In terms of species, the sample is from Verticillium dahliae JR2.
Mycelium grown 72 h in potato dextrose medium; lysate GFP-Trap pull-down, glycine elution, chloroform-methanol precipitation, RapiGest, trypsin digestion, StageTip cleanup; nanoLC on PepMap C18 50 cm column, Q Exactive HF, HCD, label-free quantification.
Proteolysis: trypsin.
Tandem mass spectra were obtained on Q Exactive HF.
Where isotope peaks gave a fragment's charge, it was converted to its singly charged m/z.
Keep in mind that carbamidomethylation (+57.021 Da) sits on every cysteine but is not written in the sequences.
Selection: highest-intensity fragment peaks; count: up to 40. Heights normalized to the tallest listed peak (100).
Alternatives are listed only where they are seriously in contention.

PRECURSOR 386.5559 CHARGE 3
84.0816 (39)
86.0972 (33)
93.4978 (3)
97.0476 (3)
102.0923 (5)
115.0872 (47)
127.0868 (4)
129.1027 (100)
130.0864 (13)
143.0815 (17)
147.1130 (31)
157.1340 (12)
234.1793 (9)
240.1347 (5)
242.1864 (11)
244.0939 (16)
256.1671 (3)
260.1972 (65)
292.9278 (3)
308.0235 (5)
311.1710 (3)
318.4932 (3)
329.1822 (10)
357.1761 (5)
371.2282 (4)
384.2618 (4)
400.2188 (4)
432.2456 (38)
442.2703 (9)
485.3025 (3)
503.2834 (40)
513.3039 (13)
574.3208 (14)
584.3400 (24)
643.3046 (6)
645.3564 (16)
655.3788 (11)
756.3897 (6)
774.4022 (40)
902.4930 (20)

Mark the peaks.
84.0816 Imm-K-NH3 | 86.0972 Imm-L/I | 115.0872 a2 | 129.1027 y1-H2O | 130.0864 y1-NH3 | 143.0815 b2 | 147.1130 y1 | 242.1864 y2-H2O | 244.0939 internal AGD | 256.1671 b3 | 260.1972 y2 | 311.1710 internal KEA-H2O | 329.1822 internal KEA | 357.1761 internal AGDL | 371.2282 internal IKE | 384.2618 b4 | 400.2188 internal KEAA | 432.2456 y4 | 442.2703 internal AIKE | 503.2834 y5 | 513.3039 b5 | 574.3208 y6 | 584.3400 b6 | 645.3564 y7 | 655.3788 b7 | 756.3897 y8-H2O | 774.4022 y8 | 902.4930 y9

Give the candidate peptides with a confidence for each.
AAIKEAAAGDLK
Certainty: very high, 99%
Lower-ranked matches: none in contention

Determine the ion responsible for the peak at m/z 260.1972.
The peak at m/z 260.1972 belongs to y2, i.e. the last 2 residues (LK), charge 1+.

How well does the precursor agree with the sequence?
Theory gives m/z 386.5557; the error is then +0.6 ppm.

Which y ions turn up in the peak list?
y1, y2, y4, y5, y6, y7, y8 and y9.

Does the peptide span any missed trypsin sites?
Number missed: 1, directly after K4.